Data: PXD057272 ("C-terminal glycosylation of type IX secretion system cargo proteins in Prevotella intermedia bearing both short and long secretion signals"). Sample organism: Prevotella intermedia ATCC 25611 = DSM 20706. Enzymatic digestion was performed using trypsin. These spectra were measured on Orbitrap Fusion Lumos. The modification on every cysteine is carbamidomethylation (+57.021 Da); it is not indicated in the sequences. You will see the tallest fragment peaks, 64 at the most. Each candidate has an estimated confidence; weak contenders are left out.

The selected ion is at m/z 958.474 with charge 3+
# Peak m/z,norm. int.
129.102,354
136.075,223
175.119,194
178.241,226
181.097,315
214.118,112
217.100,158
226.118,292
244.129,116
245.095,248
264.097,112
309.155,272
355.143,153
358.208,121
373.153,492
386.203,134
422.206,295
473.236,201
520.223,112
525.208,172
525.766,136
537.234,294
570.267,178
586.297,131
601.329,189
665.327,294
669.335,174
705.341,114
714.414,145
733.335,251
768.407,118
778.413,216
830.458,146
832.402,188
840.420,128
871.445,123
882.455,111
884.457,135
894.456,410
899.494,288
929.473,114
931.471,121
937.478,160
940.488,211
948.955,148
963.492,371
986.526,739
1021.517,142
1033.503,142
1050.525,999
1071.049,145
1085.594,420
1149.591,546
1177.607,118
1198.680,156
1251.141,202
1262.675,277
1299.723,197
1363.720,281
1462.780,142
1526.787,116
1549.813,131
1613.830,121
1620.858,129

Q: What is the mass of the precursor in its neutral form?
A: 2872.400 Da, the result of (m/z minus 1.00728) times 3.

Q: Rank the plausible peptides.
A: {"M[Oxidation]PQFNVVNDKASYTLVSGQLKDM[Oxidation]QK": "secure"}

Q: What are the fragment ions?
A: y3 +M[Oxidation]QK at 422.21; y4 +D at 537.23; y5 +K at 665.33; y6 +L at 778.41; y8 +GQ at 963.49; y9 +S at 1050.53; y9(2+) at 525.77; y10 +V at 1149.59; y11 +L at 1262.68; y12 +T at 1363.72; y13 +Y at 1526.79; y14 +S at 1613.83; y18(2+) at 1021.52; y19(2+) +V at 1071.05; y21(2+) +NV at 1177.61; y22(2+) +F at 1251.14; b2 +M[Oxidation]P at 245.10; b3 +Q at 373.15; b4 +F at 520.22; b6 +NV at 733.34; b7 +V at 832.40; y1-H2O at 129.10; y3-CH4SO at 358.21; y4-CH4SO at 473.24; y5-CH4SO at 601.33; y6-CH4SO at 714.41; y8-CH4SO at 899.49; y9-CH4SO at 986.53; y9-NH3 at 1033.50; y10-CH4SO at 1085.59; y11-CH4SO at 1198.68; y12-CH4SO at 1299.72; y14-CH4SO at 1549.81; y15-CH4SO at 1620.86; b2-CH4SO at 181.10; b3-CH4SO at 309.16; b3-H2O at 355.14; b5-CH4SO at 570.27; b6-CH4SO at 669.34; b7-CH4SO at 768.41; a2 at 217.10; a6 at 705.34; int(NV) at 214.12; int(PQ) at 226.12; int(DK) at 244.13; int(SGQL) at 386.20; int(PQFNV) at 586.30; imm(Y) at 136.08